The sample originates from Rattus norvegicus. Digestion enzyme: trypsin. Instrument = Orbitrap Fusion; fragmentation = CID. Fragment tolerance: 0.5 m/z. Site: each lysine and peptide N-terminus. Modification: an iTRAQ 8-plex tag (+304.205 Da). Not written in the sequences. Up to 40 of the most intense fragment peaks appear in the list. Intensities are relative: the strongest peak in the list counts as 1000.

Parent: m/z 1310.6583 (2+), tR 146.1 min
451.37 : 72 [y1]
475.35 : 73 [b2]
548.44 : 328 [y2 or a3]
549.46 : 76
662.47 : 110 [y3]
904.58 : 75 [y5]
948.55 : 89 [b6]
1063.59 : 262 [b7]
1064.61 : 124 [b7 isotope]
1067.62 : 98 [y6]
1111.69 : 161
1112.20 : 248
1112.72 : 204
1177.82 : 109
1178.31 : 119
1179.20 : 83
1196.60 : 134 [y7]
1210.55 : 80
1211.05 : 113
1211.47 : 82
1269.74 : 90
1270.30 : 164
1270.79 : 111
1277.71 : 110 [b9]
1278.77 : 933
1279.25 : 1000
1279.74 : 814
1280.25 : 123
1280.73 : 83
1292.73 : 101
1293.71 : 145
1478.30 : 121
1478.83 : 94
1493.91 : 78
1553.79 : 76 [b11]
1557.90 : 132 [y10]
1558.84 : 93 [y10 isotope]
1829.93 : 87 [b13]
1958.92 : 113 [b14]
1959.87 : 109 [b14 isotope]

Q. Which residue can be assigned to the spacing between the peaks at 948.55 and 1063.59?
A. The spacing of 115.04 matches aspartate (D), whose residue mass is 115.03.

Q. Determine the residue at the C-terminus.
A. K = lysine.

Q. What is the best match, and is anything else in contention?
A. GITWGEDTLM[Oxidation]EYLENPK
Est. probability: 99%

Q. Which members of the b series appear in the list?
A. b2, b6, b7, b9, b11, b13 and b14.

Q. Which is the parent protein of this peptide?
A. Cytochrome c, somatic (Cycs, P62898), residues 57 to 73 (not unique: other genes encoding it, 1).

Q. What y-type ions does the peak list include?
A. y1, y3, y5, y6, y7 and y10.

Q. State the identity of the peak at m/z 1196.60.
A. Ion: y7. m/z: 1196.60. Corresponds to the last 7 residues (EYLENPK), charge 1+.